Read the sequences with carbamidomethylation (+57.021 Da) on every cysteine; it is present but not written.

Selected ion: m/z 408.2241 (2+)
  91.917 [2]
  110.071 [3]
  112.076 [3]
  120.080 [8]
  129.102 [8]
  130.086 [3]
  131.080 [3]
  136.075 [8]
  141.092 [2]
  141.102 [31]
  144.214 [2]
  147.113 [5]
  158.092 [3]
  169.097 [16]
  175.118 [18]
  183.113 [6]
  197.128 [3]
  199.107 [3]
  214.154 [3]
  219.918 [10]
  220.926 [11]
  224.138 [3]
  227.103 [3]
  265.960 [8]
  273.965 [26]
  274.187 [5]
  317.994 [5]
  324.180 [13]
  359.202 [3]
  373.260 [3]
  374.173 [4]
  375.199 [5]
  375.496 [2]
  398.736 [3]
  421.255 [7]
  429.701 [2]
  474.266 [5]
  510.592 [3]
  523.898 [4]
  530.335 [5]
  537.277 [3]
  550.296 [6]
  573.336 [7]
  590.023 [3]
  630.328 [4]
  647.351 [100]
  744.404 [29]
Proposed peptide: APPEFVR
ID confidence: 99%
Elemental formula: C38H58N10O10 | Monoisotopic mass: 814.4337 Da | Error: -0.1 ppm | Intensity explained: 61% | From protein: PRKR-interacting protein 1 (Prkrip1, Q9CWV6) | Residues: 59-65 | Neutral mass: 814.434 Da
Fragment matches:
120.080  imm. F
141.102  a2
158.092  y1-NH3
169.097  b2
175.118  y1
199.107  int PE-CO
227.103  int PE
274.187  y2
324.180  y5++
374.173  int PEF
421.255  y3
550.296  y4
630.328  y5-NH3
647.351  y5
744.404  y6

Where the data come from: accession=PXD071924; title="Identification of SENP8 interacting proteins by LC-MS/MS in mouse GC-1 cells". The sample comes from Mus musculus. Experimental condition: strain: GC-1 spermatogonial cell line; material: cell lysate; genotype: Flag-SENP8 overexpression; extract: anti-Flag immunoprecipitation, in-gel digest. The proteins were cleaved with trypsin. Instrument: Orbitrap Fusion Lumos. Fragments with a clear isotope pattern were recalculated as singly charged ions.